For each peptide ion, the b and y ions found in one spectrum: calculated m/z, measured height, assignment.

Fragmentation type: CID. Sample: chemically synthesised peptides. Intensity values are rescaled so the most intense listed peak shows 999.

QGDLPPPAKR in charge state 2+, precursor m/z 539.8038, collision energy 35
904.49 ; intensité 37 (b9+)
778.49 ; intensité 185 (y7+)
665.41 ; intensité 999 (y6+)
568.36 ; intensité 148 (y5+)
511.25 ; intensité 259 (b5+)
475.77 ; intensité 74 (y9++)
471.30 ; intensité 74 (y4+)
447.26 ; intensité 111 (y8++)
414.20 ; intensité 185 (b4+)
389.75 ; intensité 148 (y7++)
333.21 ; intensité 259 (y6++)
301.11 ; intensité 222 (b3+)
284.68 ; intensité 74 (y5++)
175.12 ; intensité 74 (y1+)

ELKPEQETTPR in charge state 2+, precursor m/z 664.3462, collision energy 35
957.46 ; intensité 999 (y8+)
731.37 ; intensité 34 (y6+)
599.82 ; intensité 344 (y10++)
543.28 ; intensité 344 (y9++)
474.27 ; intensité 69 (y4+)

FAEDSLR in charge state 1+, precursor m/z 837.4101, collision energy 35
690.34 ; intensité 40 (y6+)
663.30 ; intensité 60 (b6+)
619.30 ; intensité 50 (y5+)
550.21 ; intensité 50 (b5+)
490.26 ; intensité 529 (y4+)
463.18 ; intensité 60 (b4+)
375.24 ; intensité 999 (y3+)
348.16 ; intensité 30 (b3+)
288.20 ; intensité 40 (y2+)

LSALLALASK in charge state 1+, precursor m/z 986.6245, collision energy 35
873.54 ; intensité 51 (y9+)
840.52 ; intensité 202 (b9+)
786.51 ; intensité 202 (y8+)
753.49 ; intensité 354 (b8+)
715.47 ; intensité 177 (y7+)
682.45 ; intensité 480 (b7+)
602.39 ; intensité 266 (y6+)
569.37 ; intensité 999 (b6+)
498.33 ; intensité 139 (b5+)
489.30 ; intensité 455 (y5+)
418.27 ; intensité 430 (y4+)
385.24 ; intensité 152 (b4+)
305.18 ; intensité 51 (y3+)

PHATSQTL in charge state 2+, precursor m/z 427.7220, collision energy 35
723.34 ; intensité 789 (b7+)
622.29 ; intensité 829 (b6+)
620.33 ; intensité 30 (y6+)
549.29 ; intensité 110 (y5+)
494.24 ; intensité 100 (b5+)
448.24 ; intensité 80 (y4+)
407.20 ; intensité 250 (b4+)
379.20 ; intensité 30 (y7++)
362.17 ; intensité 999 (b7++)
361.21 ; intensité 180 (y3+)
311.65 ; intensité 50 (b6++)
306.16 ; intensité 100 (b3+)
235.12 ; intensité 140 (b2+)
233.15 ; intensité 629 (y2+)
132.10 ; intensité 160 (y1+)

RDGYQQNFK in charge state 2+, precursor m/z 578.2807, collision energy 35
1009.45 ; intensité 589 (b8+)
999.45 ; intensité 60 (y8+)
884.43 ; intensité 270 (y7+)
862.38 ; intensité 979 (b7+)
827.40 ; intensité 30 (y6+)
748.34 ; intensité 669 (b6+)
664.34 ; intensité 30 (y5+)
620.28 ; intensité 649 (b5+)
536.28 ; intensité 110 (y4+)
505.23 ; intensité 400 (b8++)
500.23 ; intensité 50 (y8++)
492.22 ; intensité 999 (b4+)
442.72 ; intensité 30 (y7++)
431.69 ; intensité 170 (b7++)
414.21 ; intensité 20 (y6++)
408.22 ; intensité 220 (y3+)
374.67 ; intensité 70 (b6++)
329.16 ; intensité 50 (b3+)
310.64 ; intensité 80 (b5++)
294.18 ; intensité 280 (y2+)
272.14 ; intensité 280 (b2+)

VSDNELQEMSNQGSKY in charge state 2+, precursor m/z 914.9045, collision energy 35
1642.70 ; intensité 10 (y14+)
1527.67 ; intensité 30 (y13+)
1519.63 ; intensité 140 (b14+)
1432.60 ; intensité 70 (b13+)
1413.63 ; intensité 90 (y12+)
1375.58 ; intensité 250 (b12+)
1284.59 ; intensité 430 (y11+)
1247.52 ; intensité 130 (b11+)
1171.50 ; intensité 669 (y10+)
1133.48 ; intensité 100 (b10+)
1046.45 ; intensité 400 (b9+)
1043.45 ; intensité 859 (y9+)
915.41 ; intensité 20 (b8+)
865.37 ; intensité 70 (y15++)
824.37 ; intensité 80 (b15++)
821.85 ; intensité 90 (y14++)
786.36 ; intensité 300 (b7+)
783.36 ; intensité 999 (y7+)
764.34 ; intensité 80 (y13++)
707.32 ; intensité 20 (y12++)
696.33 ; intensité 380 (y6+)
658.30 ; intensité 200 (b6+)
642.80 ; intensité 50 (y11++)
582.29 ; intensité 130 (y5+)
545.22 ; intensité 150 (b5+)
457.71 ; intensité 20 (y8++)
454.23 ; intensité 270 (y4+)
416.18 ; intensité 30 (b4+)
397.21 ; intensité 70 (y3+)
310.18 ; intensité 80 (y2+)

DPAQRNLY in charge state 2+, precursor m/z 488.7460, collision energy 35
795.41 ; intensité 519 (b7+)
764.40 ; intensité 130 (y6+)
693.37 ; intensité 250 (y5+)
682.33 ; intensité 140 (b6+)
568.28 ; intensité 70 (b5+)
565.31 ; intensité 210 (y4+)
431.23 ; intensité 220 (y7++)
412.18 ; intensité 90 (b4+)
409.21 ; intensité 20 (y3+)
398.21 ; intensité 999 (b7++)
382.71 ; intensité 130 (y6++)
341.67 ; intensité 70 (b6++)
295.17 ; intensité 60 (y2+)
284.12 ; intensité 140 (b3+)
283.16 ; intensité 20 (y4++)
213.09 ; intensité 80 (b2+)
182.08 ; intensité 300 (y1+)

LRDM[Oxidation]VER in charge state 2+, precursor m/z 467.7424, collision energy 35
760.37 ; intensité 999 (b6+)
665.29 ; intensité 444 (y5+)
631.32 ; intensité 259 (b5+)
550.27 ; intensité 555 (y4+)
532.25 ; intensité 111 (b4+)
411.20 ; intensité 148 (y6++)
403.23 ; intensité 296 (y3+)
385.22 ; intensité 962 (b3+)
380.69 ; intensité 111 (b6++)
304.16 ; intensité 74 (y2+)
270.19 ; intensité 259 (b2+)
175.12 ; intensité 888 (y1+)

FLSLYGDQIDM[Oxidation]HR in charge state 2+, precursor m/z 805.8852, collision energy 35
1436.65 ; intensité 70 (b12+)
1350.61 ; intensité 150 (y11+)
1299.59 ; intensité 30 (b11+)
1263.58 ; intensité 60 (y10+)
1152.56 ; intensité 120 (b10+)
1150.49 ; intensité 549 (y9+)
1037.53 ; intensité 70 (b9+)
987.43 ; intensité 999 (y8+)
930.41 ; intensité 180 (y7+)
924.45 ; intensité 100 (b8+)
815.38 ; intensité 260 (y6+)
796.39 ; intensité 320 (b7+)
732.35 ; intensité 100 (y12++)
687.32 ; intensité 170 (y5+)
681.36 ; intensité 20 (b6+)
675.81 ; intensité 779 (y11++)
632.29 ; intensité 200 (y10++)
624.34 ; intensité 90 (b5+)
575.75 ; intensité 200 (y9++)
574.24 ; intensité 310 (y4+)
494.22 ; intensité 70 (y8++)
465.71 ; intensité 20 (y7++)
461.28 ; intensité 30 (b4+)
459.21 ; intensité 210 (y3+)
348.19 ; intensité 90 (b3+)
312.18 ; intensité 60 (y2+)
261.16 ; intensité 50 (b2+)